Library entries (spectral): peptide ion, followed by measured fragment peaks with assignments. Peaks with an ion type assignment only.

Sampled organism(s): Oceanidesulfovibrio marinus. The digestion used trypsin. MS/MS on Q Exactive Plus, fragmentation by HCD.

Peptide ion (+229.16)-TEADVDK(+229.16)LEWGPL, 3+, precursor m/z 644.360
102.055 | 4 (imm(E))
155.081 | 26 (int GP)
159.091 | 22 (imm(W))
187.071 | 3 (int AD)
211.144 | 2 (y2-H2O)
229.154 | 100 (y2)
230.170 | 22 (intact tag)
268.165 | 3 (y3-H2O)
286.175 | 29 (y3)
331.217 | 3 (b1)
460.260 | 5 (b2)
472.255 | 5 (y4)
473.291 | 2 (int DK(+229.16))
531.299 | 2 (b3)
600.390 | 3 (int K(+229.16)LE)
609.341 | 23 (b7²⁺)
646.324 | 13 (b4)
665.884 | 23 (b8²⁺)
721.401 | 2 (b9-H2O²⁺)
730.405 | 78 (b9²⁺)
823.445 | 16 (b10²⁺)
842.950 | 3 (b11-H2O²⁺)
851.956 | 36 (b11²⁺)
860.419 | 10 (b6)
Reliability: 0.99

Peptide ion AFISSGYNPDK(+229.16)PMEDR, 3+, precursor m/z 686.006
120.081 | 61 (imm(F))
136.076 | 9 (imm(Y))
173.128 | 7 (int IS-CO)
175.119 | 34 (y1)
191.118 | 100 (a2)
201.123 | 11 (int IS)
219.113 | 94 (b2)
230.170 | 11 (intact tag)
233.164 | 7 (int FI-CO)
261.159 | 3 (int FI)
278.113 | 2 (int YN)
290.145 | 19 (y2)
308.124 | 2 (int SGY)
332.196 | 10 (b3)
401.218 | 2 (b4-H2O)
419.229 | 4 (b4)
422.167 | 2 (int SGYN)
502.773 | 73 (y6²⁺)
560.286 | 3 (y7²⁺)
570.344 | 5 (int PDK(+229.16))
600.304 | 2 (y8-NH3²⁺)
608.813 | 40 (y8²⁺)
647.281 | 19 (y5)
657.320 | 4 (y9-NH3²⁺)
665.833 | 16 (y9²⁺)
715.402 | 2 (int K(+229.16)PME)
747.366 | 11 (y10²⁺)
775.877 | 27 (y11²⁺)
810.883 | 3 (y12-NH3²⁺)
819.392 | 36 (y12²⁺)
853.904 | 5 (y13-H2O²⁺)
854.400 | 9 (y13-NH3²⁺)
862.909 | 92 (y13²⁺)
910.444 | 2 (y14-H2O²⁺)
910.945 | 3 (y14-NH3²⁺)
919.451 | 30 (y14²⁺)
1004.537 | 9 (y6)
1216.619 | 5 (y8)
Reliability: 0.99

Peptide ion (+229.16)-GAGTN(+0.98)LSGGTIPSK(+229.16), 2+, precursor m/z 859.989
230.170 | 44 (intact tag)
287.191 | 5 (b1)
330.233 | 3 (a2)
358.228 | 11 (b2)
376.275 | 18 (y1)
415.249 | 3 (b3)
516.300 | 4 (b4)
560.360 | 100 (y3)
631.324 | 46 (b5)
673.444 | 6 (y4)
744.408 | 11 (b6)
774.490 | 3 (y5)
831.439 | 11 (b7)
850.985 | 17 (p-H2O²⁺)
888.534 | 8 (y7)
975.566 | 10 (y8)
1028.516 | 5 (b10-H2O)
1046.531 | 15 (b10)
1088.650 | 17 (y9)
1131.621 | 4 (a11)
1141.603 | 8 (b11-H2O)
1159.614 | 29 (b11)
1203.674 | 3 (y10)
1361.747 | 4 (y12)
Reliability: 0.99